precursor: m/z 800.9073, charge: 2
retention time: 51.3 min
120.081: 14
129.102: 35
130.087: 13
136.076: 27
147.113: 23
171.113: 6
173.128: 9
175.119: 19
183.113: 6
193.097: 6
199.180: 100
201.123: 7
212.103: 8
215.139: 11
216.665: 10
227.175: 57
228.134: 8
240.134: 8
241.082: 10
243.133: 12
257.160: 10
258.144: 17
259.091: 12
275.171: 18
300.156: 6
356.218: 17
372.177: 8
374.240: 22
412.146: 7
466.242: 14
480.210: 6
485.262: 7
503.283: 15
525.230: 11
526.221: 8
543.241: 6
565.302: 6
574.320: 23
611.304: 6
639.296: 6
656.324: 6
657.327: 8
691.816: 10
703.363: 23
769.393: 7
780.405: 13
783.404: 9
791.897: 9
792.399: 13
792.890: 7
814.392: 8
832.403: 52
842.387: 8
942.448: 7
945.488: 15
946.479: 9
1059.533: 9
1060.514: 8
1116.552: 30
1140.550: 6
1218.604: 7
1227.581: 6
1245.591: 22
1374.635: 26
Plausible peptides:
- LLEEGNIEEAEVQK (99%)
Modifications: none
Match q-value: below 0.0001
Protein's organism: Mus musculus
Peak annotations:
120.081: 14 "?"
129.102: 35 "y(1)-H2O"
130.087: 13 "y(1)-NH3"
136.076: 27 "?"
147.113: 23 "y(1)"
171.113: 6 "?"
173.128: 9 "?"
175.119: 19 "?"
183.113: 6 "?"
193.097: 6 "?"
199.180: 100 "a(2)"
201.123: 7 "?"
212.103: 8 "?"
215.139: 11 "int(LE-CO)"
216.665: 10 "?"
227.175: 57 "b(2)"
228.134: 8 "int(NI)"
240.134: 8 "?"
241.082: 10 "int(EE-H2O)"
243.133: 12 "int(LE)"
257.160: 10 "y(2)-H2O"
258.144: 17 "y(2)-NH3"
259.091: 12 "int(EE)"
275.171: 18 "y(2)"
300.156: 6 "int(AEV)"
356.218: 17 "b(3)"
372.177: 8 "int(LEE)"
374.240: 22 "y(3)"
412.146: 7 "?"
466.242: 14 "?"
480.210: 6 "?"
485.262: 7 "b(4)"
503.283: 15 "y(4)"
525.230: 11 "?"
526.221: 8 "?"
543.241: 6 "?"
565.302: 6 "?"
574.320: 23 "y(5)"
611.304: 6 "?"
639.296: 6 "b(6)-NH3"
656.324: 6 "b(6)"
657.327: 8 "?"
691.816: 10 "?"
703.363: 23 "y(6)"
769.393: 7 "?"
780.405: 13 "?"
783.404: 9 "?"
791.897: 9 "p-H2O++"
792.399: 13 "p-NH3++"
792.890: 7 "?"
814.392: 8 "y(7)-H2O"
832.403: 52 "y(7)"
842.387: 8 "?"
942.448: 7 "?"
945.488: 15 "y(8)"
946.479: 9 "?"
1059.533: 9 "y(9)"
1060.514: 8 "?"
1116.552: 30 "y(10)"
1140.550: 6 "?"
1218.604: 7 "?"
1227.581: 6 "b(11)"
1245.591: 22 "y(11)"
1374.635: 26 "y(12)"

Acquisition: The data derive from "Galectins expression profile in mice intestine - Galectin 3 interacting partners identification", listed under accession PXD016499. This sample is of Mus musculus origin. Sample details: strain: C57BL/6; material: jejunum enterocytes. For digestion, trypsin was used. Acquired with HCD fragmentation.